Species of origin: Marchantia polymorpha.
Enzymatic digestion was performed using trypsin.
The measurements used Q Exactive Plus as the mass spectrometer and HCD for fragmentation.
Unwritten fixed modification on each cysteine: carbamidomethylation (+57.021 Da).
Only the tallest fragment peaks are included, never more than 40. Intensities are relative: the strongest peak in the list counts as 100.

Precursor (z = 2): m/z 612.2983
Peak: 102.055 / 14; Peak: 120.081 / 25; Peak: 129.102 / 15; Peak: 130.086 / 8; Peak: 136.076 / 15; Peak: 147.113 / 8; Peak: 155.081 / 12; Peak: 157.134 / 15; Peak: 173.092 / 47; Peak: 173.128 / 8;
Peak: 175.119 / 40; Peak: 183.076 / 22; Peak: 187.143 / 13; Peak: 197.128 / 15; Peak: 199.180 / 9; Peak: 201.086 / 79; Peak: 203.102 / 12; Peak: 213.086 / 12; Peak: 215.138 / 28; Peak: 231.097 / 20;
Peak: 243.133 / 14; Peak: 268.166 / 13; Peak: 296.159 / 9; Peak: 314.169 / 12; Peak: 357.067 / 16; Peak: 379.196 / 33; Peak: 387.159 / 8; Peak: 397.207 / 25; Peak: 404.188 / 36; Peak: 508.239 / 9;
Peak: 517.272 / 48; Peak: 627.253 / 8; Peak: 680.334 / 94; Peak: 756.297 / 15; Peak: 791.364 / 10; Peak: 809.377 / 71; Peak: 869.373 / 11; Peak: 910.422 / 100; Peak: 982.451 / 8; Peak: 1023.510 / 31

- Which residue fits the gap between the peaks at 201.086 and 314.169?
  Peak-to-peak difference 113.083; matches leucine or isoleucine (L/I), residue mass 113.084.

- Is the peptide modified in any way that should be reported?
  No modifications to list.

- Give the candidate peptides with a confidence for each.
  * EALTEYLNDR: 99%

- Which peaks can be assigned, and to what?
  a1: 102.055
Y immonium: 136.076
a2: 173.092
y1: 175.119
b2-H2O: 183.076
int. LT-CO: 187.143
int. LT-H2O: 197.128
b2: 201.086
int. TE-CO: 203.102
int. TE-H2O: 213.086
int. LT: 215.138
int. TE: 231.097
b3-H2O: 296.159
b3: 314.169
y3-NH3: 387.159
b4-H2O: 397.207
y3: 404.188
y4: 517.272
y5: 680.334
y6-H2O: 791.364
y6: 809.377
y7: 910.422
y8: 1023.510

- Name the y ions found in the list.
  y1, y3, y4, y5, y6, y7 and y8.

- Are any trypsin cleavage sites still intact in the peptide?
  The peptide contains none.

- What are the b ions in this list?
  b2 and b3.